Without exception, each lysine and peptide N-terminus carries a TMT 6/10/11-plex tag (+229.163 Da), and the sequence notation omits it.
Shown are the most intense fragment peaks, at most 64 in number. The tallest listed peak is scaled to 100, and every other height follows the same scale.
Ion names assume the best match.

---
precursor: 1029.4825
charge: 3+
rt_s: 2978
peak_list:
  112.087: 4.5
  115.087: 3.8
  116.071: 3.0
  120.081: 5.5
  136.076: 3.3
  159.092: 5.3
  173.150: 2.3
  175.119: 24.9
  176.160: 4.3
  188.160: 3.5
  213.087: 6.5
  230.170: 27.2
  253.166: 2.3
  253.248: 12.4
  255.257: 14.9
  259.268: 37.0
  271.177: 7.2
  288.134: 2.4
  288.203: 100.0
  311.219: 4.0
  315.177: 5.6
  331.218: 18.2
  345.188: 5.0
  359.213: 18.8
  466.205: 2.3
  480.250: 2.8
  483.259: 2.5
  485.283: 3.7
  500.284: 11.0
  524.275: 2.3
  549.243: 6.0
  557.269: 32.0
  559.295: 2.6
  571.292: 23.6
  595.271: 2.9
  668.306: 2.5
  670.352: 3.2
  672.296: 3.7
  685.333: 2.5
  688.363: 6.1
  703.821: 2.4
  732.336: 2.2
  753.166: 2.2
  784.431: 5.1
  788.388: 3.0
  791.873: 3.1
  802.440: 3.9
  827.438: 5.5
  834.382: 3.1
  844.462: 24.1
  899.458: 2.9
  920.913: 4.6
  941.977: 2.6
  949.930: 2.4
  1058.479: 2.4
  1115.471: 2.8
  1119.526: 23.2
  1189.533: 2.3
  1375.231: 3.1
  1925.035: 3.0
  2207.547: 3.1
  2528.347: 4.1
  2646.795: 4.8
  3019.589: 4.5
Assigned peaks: 175.12 y(1) +R, 288.20 y(2) +L, 500.28 y(4) +PD, 844.46 y(7) +STR, 480.25 y(8)^2+ +D, 359.21 b(1) +E, 571.29 b(3) +PD, 685.33 b(4) +N, 1119.53 b(7) +RYD, 668.31 b(9)^2+ +SE, 703.82 b(10)^2+ +A, 732.34 b(11)^2+ +G, 920.91 b(14)^2+ +FTE, 271.18 y(2)-17, 483.26 y(4)-17, 827.44 y(7)-17, 1189.53 b(8)-17, 595.27 b(8)-17^2+, 331.22 a(1), 213.09 internal PD, 288.13 internal TW, 345.19 internal STR, 549.24 internal DNRY, 112.09 Imm-R-17, 120.08 Imm-F, 136.08 Imm-Y, 159.09 Imm-W, 230.17 intact tag
Likeliest peptide: EPDNRYDSEAGFTETWDSTRPDLR, 99%
Elemental formula: C129[13C]4H197N36[15N]O48; Error: +1.3 ppm; Explained intensity: 63%; Cleavages seen: 13 of 23; Protein match: Cupin type-1 domain-containing protein (KIW84_032049, A0A9D4XTC5); Residues: 46-69; Observed mass: 3085.426 Da

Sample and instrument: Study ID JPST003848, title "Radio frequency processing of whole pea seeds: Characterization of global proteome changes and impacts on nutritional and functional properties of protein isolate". The sample comes from Lathyrus oleraceus subsp. oleraceus. Recorded for this sample: material: seed protein isolate. Peptides were produced with trypsin as the protease. These spectra were measured on Q Exactive.